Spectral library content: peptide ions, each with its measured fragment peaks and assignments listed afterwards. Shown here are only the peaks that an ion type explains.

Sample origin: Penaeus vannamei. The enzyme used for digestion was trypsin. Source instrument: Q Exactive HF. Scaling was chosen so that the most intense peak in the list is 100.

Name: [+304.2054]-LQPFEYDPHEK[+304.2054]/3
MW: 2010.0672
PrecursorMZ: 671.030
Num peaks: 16
110.072 43 immonium H
136.076 31 immonium Y
305.209 37 tag ion
359.212 69 y3(2+)
374.170 12 int. PFE
390.300 10 a1
407.738 83 y4(2+)
418.294 73 b1
451.315 100 y1
518.356 9 a2
546.354 76 b2
562.347 16 y2-H2O
580.358 53 y2
652.259 11 int. PFEYD
814.471 30 y4
1197.599 25 b7
Match confidence: confident